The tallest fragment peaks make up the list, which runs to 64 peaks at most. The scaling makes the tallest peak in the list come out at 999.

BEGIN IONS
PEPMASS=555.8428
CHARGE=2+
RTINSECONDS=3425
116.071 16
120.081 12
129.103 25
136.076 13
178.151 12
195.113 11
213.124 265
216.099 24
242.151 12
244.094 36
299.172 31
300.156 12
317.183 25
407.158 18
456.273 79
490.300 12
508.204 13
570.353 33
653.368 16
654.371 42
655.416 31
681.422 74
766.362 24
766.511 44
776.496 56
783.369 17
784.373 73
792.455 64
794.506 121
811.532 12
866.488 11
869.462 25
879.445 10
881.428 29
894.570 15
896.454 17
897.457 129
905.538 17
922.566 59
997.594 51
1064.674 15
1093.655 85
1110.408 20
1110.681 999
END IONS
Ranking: {"RLWPKIQGL": "99%"}
Mods: none | Molecular formula: C53H87N15O11 | Calculated monoisotopic mass: 1109.6709 Da | Precursor mass error: +0.1 ppm | Matched intensity: 58% | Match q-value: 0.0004 | Protein: DNA damage-inducible transcript 4 protein (DDIT4, Q9NX09) | Location: 184-192 | Measured neutral mass: 1109.671 Da | Order not fixed by the main ion series: R1-W3, P4-K5
Labelled peaks: 299.172: y3-H2O, 300.156: y3-NH3, 317.183: y3, 456.273: b3, 490.300: b8²⁺, 655.416: y6, 681.422: b5, 766.511: a6, 776.496: b6-H2O, 794.506: b6, 894.570: a7, 905.538: b7-NH3, 922.566: b7, 1110.681: p
Probable second peptide in the scan: NEYTKFIPP/2 at m/z 554.79, with 116.071: y1, 213.124: y2, 244.094: b2, 407.158: b3, 508.204: b4, 783.369: b6, 896.454: b7

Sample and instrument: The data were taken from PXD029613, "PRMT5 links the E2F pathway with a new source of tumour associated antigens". Sample from Homo sapiens. Sample conditions: strain: HCT116; material: colon cancer cells. No protease step here; the peptides were measured undigested. MS instrument: Orbitrap Fusion Lumos.